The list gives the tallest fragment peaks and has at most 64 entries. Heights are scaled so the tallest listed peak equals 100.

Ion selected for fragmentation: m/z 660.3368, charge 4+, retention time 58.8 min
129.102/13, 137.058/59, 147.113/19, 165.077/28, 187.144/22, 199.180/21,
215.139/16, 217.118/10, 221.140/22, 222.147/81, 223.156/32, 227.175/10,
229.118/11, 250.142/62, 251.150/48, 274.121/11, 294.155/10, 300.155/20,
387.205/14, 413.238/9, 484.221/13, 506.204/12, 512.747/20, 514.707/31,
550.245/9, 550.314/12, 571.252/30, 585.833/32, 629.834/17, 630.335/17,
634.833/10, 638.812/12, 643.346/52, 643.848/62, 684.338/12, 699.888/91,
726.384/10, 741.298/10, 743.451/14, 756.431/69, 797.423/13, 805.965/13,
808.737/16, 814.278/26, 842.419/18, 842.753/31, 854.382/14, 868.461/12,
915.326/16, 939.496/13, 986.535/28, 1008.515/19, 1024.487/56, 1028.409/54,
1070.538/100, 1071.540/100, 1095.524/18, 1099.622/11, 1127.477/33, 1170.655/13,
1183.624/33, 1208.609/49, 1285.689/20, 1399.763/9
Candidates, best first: {"LTSC[Carbamidomethyl]HAENDVIIDALNELRNNVK": "99%"}
Mods: carbamidomethylation on C4; Molecular formula: C110H184N34O39S; Precursor mass error: +0.0 ppm; Explained intensity: 41%; Backbone bonds with an ion: 12 of 22; Neutral mass: 2637.318 Da; Stretches of unproven order: S3-C4, H5-D9, N16-E17, L18-V22
Identified fragments:
y12^2+ 699.888
y13^2+ 756.431
y11^2+ M+1 643.848
b9 1028.409
y11^2+ 643.346
b10 1127.477
y10^2+ 585.833
b9^2+ 514.707
y22^3+ M+1 842.753
y8 986.535
a2 187.144
y11 1285.689
internal-IDA 300.155
y1 147.113
y22^3+ 842.419
y21^3+ 808.737
b2 215.139
y6 743.451
y14^2+ 805.965
y10 1170.655
y1-18 129.102
y9^2+ 550.314
y9 1099.622
y19^3+ 726.384
y11-17^2+ 634.833
internal-IIDA 413.238

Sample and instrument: Protein digestion was performed with trypsin. Mass spectrometer used: Q Exactive.